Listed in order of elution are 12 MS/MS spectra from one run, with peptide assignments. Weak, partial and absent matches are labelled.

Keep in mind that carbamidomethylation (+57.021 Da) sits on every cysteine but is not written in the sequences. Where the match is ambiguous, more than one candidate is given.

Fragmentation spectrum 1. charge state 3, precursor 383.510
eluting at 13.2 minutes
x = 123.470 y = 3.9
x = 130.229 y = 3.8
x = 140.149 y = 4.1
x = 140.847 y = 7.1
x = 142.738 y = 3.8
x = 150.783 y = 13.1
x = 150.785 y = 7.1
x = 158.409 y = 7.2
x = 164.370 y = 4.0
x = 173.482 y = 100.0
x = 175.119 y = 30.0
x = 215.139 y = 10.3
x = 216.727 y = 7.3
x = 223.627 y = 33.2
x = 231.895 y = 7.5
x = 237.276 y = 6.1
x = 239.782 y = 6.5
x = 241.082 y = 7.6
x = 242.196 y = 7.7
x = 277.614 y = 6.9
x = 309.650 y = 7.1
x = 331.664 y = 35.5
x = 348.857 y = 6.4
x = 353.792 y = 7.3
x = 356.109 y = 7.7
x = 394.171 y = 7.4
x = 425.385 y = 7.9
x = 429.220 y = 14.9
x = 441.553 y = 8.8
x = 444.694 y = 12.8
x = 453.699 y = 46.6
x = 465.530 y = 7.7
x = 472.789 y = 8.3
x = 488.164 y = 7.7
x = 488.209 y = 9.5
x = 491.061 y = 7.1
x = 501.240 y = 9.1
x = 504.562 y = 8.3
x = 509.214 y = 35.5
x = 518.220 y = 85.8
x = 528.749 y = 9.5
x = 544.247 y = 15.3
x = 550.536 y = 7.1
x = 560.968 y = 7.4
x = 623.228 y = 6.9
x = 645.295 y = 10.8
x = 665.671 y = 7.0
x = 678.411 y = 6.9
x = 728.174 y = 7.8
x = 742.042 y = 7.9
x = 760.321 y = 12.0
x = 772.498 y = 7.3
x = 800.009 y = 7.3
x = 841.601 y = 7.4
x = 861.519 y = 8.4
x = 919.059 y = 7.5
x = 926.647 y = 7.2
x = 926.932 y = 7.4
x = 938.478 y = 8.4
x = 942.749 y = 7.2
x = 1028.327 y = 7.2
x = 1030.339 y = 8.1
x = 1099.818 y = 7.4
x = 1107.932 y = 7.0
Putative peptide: IEEDTDRDR 0.90
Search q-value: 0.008
Protein match: ATP-dependent Clp protease proteolytic subunit (CHLRE_12g500950v5, A8IJ60)
Protein's organism: Chlamydomonas reinhardtii
Stretches of unproven order: E3-D4, T5-D6, R7-D8
Fragment matches: y1 +R = 175.119, y3++ +RD = 223.627, y5++ +TD = 331.664, y7++ +ED = 453.699, y8++ +E = 518.220, y3-NH3 = 429.220, y4-NH3 = 544.247, y5-NH3 = 645.295, y6-NH3 = 760.321, y7-H2O++ = 444.694, y8-H2O++ = 509.214, a2 = 215.139, int(DTDR) = 488.209

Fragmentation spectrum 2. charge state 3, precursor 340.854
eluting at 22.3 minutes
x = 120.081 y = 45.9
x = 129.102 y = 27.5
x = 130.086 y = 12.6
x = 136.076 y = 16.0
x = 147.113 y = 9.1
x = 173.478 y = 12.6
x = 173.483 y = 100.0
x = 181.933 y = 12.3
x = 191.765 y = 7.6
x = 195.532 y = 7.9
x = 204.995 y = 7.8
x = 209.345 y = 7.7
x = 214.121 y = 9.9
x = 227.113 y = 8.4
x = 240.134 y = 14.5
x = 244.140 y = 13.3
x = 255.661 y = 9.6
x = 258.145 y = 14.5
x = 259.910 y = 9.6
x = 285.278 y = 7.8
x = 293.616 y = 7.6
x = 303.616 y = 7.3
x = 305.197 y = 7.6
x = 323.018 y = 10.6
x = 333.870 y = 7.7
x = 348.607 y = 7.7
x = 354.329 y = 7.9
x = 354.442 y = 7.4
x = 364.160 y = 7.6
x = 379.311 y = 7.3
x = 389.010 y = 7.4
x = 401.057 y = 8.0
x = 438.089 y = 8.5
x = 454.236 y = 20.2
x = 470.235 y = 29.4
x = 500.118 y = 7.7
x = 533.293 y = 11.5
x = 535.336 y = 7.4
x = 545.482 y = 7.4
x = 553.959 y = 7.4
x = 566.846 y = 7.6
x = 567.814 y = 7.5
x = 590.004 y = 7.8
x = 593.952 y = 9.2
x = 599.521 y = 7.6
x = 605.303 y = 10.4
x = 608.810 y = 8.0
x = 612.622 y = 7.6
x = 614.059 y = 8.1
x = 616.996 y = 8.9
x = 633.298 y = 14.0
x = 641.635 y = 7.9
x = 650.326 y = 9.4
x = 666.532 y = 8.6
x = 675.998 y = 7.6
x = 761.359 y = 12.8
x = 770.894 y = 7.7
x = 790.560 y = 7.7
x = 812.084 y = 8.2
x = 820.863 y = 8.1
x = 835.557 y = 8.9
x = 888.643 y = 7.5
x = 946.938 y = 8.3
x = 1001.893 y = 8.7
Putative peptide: no reliable match

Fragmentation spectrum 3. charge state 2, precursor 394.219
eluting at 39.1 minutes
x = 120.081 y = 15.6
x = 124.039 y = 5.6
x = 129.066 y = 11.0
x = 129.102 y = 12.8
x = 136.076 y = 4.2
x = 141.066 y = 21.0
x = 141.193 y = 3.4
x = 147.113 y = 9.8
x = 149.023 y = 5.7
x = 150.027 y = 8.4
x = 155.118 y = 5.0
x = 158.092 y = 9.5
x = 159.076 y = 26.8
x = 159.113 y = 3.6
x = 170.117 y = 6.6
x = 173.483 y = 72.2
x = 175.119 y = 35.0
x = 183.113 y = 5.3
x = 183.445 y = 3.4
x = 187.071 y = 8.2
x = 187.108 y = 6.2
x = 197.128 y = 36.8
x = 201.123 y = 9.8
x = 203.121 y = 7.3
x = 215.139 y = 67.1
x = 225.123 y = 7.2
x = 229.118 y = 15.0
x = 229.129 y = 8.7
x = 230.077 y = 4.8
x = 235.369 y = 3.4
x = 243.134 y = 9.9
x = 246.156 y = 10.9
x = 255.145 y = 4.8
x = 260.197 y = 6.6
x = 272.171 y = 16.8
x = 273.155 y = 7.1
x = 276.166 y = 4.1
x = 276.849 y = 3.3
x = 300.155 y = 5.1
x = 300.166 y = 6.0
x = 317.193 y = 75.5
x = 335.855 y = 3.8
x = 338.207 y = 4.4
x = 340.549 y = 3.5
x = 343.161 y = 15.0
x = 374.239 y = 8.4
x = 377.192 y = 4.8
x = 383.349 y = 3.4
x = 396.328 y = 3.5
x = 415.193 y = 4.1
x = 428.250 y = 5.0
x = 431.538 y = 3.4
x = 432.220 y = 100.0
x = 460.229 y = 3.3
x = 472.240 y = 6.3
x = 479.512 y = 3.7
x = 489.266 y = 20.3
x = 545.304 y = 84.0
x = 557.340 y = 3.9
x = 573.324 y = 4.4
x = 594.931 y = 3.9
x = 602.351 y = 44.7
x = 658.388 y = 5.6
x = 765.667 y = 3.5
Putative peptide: EILDAAR 0.95
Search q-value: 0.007
Stretches of unproven order: none
Fragment matches: y1 +R = 175.119, y2 +A = 246.156, y3 +A = 317.193, y4 +D = 432.220, y5 +L = 545.304, y5++ = 273.155, y6 +I = 658.388, b2 +EI = 243.134, y1-NH3 = 158.092, y2-NH3 = 229.129, y3-NH3 = 300.166, y4-NH3 = 415.193, b2-H2O = 225.123, b3-H2O = 338.207, a2 = 215.139, int(DA-CO) = 159.076, int(DA) = 187.071, int(LD-CO) = 201.123, int(LD) = 229.118, int(LDA) = 300.155

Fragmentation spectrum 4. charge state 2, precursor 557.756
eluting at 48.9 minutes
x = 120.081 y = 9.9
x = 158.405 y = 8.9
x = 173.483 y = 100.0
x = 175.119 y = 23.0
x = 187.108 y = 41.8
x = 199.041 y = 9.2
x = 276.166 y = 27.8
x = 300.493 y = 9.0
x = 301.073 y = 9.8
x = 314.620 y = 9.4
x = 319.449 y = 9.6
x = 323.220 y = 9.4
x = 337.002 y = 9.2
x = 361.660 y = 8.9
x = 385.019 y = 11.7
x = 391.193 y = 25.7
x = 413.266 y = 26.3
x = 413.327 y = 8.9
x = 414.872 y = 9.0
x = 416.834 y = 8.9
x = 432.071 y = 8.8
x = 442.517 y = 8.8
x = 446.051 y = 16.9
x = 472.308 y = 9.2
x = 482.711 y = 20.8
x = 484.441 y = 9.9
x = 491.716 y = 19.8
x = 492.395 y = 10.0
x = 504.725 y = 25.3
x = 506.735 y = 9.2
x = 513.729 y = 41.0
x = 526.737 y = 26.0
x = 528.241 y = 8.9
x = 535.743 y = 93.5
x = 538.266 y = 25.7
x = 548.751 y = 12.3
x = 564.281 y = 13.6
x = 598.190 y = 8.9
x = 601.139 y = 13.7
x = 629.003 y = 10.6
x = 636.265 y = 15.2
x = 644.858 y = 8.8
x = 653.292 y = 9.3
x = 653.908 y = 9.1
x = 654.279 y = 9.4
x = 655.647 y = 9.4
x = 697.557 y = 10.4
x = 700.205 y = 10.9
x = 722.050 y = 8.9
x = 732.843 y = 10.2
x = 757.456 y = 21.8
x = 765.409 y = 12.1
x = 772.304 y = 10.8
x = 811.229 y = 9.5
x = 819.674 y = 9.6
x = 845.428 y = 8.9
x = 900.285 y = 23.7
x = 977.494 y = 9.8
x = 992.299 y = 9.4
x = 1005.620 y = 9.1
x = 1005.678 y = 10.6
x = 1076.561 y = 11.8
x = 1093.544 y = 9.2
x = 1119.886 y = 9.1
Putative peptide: not identified

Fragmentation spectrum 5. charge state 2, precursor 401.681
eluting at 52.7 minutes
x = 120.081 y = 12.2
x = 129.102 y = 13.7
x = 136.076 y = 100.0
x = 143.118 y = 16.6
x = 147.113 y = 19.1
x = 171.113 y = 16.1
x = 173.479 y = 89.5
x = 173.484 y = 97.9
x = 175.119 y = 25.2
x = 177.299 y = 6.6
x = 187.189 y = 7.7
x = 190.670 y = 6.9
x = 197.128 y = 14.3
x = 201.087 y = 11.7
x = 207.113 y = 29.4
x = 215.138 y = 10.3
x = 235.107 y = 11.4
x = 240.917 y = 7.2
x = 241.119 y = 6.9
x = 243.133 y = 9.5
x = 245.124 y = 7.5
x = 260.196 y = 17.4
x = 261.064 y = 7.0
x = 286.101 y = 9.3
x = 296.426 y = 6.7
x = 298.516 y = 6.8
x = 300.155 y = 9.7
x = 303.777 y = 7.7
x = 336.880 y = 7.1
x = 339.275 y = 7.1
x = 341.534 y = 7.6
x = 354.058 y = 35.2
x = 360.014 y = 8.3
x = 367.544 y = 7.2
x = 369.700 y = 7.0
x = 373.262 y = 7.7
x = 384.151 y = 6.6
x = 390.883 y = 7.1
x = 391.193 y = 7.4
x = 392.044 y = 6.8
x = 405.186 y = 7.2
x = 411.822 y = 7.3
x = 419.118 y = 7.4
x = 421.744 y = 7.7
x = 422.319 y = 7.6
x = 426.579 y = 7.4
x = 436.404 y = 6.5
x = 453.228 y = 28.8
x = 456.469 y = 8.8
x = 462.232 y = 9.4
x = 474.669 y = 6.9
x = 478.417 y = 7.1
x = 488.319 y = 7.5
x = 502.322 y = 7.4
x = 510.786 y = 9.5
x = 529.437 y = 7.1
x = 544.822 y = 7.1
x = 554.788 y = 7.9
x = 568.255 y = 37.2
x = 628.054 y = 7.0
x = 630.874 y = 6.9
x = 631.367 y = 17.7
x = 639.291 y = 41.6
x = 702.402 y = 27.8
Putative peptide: none found

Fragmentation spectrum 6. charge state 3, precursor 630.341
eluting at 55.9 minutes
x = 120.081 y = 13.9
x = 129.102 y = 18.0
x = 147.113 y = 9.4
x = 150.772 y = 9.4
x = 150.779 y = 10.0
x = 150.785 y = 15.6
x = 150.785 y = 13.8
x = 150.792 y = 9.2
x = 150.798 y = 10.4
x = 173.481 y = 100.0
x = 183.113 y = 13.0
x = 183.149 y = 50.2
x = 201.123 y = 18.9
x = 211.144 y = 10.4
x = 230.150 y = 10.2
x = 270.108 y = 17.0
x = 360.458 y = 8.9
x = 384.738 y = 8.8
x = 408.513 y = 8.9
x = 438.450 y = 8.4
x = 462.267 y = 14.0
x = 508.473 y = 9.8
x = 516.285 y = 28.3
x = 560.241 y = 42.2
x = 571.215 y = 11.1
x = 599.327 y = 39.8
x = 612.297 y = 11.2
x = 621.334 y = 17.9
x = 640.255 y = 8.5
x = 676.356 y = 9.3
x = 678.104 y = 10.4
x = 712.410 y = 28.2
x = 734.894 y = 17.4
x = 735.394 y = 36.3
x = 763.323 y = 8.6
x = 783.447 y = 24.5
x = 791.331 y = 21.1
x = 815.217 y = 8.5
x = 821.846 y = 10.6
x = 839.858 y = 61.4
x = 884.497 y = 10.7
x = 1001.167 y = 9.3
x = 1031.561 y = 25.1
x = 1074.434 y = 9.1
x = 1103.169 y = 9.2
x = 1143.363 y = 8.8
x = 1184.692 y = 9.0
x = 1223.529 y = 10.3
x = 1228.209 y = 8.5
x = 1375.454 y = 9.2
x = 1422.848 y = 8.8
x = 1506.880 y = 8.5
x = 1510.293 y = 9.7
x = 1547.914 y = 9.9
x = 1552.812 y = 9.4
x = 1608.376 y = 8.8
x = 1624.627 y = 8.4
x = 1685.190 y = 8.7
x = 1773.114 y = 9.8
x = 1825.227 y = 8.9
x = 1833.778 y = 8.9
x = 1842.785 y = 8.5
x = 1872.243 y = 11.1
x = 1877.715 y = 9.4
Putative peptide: unidentified

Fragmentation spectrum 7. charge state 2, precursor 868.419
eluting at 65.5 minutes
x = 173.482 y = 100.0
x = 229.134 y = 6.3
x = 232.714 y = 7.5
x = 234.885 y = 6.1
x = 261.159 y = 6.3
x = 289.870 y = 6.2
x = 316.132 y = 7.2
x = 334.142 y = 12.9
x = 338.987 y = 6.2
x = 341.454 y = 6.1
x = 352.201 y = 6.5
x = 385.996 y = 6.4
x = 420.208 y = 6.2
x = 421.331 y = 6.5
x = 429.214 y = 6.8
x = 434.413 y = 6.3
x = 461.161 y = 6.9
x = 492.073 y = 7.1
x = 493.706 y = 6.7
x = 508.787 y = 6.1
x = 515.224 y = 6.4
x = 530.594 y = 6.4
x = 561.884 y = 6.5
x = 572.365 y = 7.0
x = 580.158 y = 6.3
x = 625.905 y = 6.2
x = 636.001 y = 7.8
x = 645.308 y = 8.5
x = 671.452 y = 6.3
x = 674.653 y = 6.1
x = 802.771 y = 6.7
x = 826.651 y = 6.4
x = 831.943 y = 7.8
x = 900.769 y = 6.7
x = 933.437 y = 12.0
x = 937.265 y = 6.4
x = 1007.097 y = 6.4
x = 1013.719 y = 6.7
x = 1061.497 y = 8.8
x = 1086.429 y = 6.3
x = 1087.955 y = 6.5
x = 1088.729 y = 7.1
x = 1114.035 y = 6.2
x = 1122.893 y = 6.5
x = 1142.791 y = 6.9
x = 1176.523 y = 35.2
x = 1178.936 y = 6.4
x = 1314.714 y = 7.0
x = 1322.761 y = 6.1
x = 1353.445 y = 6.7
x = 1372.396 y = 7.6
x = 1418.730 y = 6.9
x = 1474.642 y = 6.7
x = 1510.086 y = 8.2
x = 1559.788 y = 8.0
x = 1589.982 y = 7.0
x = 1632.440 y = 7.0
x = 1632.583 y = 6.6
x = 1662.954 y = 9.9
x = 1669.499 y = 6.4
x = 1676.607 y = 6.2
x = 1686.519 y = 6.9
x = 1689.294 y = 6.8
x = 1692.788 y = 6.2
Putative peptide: unidentified

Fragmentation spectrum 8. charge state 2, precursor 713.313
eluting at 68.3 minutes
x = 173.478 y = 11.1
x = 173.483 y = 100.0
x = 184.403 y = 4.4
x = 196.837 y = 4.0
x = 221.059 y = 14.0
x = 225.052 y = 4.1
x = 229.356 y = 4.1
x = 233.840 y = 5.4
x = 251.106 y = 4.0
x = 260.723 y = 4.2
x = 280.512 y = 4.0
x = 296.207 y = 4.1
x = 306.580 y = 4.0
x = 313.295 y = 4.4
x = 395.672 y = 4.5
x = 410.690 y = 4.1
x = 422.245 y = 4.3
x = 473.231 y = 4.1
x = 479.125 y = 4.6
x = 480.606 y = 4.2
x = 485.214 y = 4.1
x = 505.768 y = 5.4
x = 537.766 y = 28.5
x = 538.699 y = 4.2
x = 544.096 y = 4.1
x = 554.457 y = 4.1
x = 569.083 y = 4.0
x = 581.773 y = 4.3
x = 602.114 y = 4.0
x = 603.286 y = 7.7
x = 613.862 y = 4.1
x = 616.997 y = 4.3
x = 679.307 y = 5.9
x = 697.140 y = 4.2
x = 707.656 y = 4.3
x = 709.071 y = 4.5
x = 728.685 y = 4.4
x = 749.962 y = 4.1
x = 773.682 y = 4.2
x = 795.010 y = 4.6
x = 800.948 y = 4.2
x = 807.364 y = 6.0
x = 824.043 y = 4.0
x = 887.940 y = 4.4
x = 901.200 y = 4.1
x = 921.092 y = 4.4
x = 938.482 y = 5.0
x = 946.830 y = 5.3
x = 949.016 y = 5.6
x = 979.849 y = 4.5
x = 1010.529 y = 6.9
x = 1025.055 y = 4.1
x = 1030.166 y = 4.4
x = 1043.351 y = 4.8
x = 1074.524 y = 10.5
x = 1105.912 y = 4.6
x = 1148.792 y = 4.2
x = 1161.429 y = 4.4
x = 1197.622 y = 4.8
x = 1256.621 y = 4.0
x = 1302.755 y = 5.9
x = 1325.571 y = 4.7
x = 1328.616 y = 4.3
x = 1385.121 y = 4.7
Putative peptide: not identified

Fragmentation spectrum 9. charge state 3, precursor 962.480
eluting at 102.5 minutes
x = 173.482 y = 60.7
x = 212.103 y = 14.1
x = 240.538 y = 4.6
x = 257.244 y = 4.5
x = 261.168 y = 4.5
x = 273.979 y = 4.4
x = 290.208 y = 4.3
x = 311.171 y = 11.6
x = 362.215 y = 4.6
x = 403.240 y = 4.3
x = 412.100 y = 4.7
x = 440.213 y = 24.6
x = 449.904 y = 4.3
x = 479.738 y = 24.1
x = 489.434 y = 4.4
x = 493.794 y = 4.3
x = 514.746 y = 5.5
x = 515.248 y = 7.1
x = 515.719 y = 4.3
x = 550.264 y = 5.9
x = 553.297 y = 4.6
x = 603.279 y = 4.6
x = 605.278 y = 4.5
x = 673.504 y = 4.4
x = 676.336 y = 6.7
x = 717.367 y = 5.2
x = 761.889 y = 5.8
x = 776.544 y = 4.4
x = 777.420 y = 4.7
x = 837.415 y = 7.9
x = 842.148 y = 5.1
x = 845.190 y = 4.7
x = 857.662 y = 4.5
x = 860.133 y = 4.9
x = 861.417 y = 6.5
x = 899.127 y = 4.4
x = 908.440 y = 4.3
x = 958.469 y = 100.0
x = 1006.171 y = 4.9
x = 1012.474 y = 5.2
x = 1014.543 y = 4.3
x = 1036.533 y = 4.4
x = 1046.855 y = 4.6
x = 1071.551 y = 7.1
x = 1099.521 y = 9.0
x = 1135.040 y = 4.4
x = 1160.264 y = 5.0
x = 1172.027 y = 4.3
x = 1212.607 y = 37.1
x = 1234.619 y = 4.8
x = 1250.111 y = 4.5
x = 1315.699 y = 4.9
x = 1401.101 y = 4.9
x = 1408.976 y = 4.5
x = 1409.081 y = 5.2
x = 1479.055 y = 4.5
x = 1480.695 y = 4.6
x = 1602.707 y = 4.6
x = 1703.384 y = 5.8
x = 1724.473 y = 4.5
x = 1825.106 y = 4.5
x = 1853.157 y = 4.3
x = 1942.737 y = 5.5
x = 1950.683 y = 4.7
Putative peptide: none found

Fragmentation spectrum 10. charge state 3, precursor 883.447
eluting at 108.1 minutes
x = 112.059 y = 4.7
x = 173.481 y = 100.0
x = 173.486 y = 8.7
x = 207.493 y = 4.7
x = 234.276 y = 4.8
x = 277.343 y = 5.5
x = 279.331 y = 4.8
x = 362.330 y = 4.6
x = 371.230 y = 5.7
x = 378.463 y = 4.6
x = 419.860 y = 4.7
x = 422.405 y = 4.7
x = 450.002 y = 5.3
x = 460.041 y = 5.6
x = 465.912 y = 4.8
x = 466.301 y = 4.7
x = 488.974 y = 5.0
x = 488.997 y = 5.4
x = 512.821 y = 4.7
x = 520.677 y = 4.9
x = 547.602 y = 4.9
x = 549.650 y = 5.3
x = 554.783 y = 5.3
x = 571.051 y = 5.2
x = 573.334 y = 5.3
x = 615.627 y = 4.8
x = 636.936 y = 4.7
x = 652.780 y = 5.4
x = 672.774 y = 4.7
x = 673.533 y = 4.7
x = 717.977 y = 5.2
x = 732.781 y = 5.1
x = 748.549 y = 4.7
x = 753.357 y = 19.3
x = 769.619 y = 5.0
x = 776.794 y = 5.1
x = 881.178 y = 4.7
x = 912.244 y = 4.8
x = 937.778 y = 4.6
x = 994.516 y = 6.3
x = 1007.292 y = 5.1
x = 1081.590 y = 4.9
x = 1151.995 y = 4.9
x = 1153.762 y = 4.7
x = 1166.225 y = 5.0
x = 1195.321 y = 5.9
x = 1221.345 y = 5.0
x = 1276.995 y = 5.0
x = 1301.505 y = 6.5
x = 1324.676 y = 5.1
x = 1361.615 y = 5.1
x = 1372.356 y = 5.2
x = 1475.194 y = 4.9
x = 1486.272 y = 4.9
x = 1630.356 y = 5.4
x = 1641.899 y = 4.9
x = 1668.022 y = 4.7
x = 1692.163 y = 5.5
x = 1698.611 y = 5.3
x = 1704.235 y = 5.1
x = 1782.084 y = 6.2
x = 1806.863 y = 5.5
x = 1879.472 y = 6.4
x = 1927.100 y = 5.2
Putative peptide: LGSIIQETTSIPCISNDM(ox)VGEVLR 0.60; alternatively something unlisted 0.40
Fragment matches: y5 = 573.334, y13++ = 753.357, y16 +TSI = 1806.863, b4 = 371.230, b5-H2O = 466.301

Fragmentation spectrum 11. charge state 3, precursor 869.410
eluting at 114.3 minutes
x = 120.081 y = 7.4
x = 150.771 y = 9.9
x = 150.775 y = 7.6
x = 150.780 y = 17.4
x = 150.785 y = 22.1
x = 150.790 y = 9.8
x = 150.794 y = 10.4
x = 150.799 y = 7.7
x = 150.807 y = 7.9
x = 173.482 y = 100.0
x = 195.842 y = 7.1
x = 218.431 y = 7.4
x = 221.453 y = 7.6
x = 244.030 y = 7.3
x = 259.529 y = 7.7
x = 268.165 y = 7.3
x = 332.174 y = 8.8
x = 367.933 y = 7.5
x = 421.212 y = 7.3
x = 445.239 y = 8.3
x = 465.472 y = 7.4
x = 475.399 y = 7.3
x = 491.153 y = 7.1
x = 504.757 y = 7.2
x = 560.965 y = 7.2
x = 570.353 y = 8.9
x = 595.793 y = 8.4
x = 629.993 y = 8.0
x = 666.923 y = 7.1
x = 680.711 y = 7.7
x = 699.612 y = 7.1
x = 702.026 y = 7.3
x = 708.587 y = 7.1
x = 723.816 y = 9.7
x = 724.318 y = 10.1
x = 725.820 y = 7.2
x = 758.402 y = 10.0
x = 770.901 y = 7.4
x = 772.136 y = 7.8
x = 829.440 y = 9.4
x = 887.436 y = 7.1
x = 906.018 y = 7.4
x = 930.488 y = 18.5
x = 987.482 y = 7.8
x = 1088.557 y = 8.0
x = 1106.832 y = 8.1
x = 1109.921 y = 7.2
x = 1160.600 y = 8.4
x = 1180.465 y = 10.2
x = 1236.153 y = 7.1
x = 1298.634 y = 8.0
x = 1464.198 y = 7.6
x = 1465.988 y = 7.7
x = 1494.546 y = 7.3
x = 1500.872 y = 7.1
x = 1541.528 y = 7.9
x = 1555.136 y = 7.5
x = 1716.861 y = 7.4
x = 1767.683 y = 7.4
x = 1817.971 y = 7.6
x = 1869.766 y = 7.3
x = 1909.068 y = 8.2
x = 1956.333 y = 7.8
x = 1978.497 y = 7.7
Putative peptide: unassigned
Seems to contain ions of: YPDVSYADLFQM(ox)ASATAIEASGGPK, charge 3, m/z 869.08; its peaks: y5 = 445.239, y8 = 758.402, y9 = 829.440, y10 = 930.488, y12 = 1088.557

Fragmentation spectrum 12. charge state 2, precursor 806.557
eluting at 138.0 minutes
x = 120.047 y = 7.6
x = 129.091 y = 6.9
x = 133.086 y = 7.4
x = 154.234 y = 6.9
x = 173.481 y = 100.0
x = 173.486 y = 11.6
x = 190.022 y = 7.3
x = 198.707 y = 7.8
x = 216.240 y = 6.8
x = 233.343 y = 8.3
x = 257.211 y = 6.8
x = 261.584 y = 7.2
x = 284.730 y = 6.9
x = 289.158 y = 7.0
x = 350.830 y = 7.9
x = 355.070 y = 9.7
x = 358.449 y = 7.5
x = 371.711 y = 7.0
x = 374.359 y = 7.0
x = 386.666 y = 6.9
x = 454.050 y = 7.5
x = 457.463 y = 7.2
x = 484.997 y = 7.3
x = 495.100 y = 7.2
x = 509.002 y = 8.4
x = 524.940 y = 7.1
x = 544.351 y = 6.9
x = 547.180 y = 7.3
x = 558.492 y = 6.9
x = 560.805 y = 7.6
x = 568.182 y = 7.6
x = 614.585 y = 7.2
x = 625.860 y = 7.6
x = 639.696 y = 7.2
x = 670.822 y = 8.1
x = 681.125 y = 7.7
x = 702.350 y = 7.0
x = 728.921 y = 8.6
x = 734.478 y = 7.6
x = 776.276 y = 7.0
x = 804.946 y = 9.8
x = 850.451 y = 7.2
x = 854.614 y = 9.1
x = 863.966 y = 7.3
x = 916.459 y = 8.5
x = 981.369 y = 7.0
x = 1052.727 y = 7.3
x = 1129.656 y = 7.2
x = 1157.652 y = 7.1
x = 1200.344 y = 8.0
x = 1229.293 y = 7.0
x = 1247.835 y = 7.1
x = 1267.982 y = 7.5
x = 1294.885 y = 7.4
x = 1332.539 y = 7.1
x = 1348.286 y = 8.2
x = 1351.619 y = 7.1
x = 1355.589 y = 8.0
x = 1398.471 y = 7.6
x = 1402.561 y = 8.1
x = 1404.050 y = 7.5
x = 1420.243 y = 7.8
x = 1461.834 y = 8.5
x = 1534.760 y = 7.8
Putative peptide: unknown

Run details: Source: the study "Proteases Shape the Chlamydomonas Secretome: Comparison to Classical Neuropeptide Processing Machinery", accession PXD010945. The sample was sourced from Chlamydomonas reinhardtii. The protease used was trypsin. For these measurements the instrument was Orbitrap Fusion and fragmentation was done by HCD.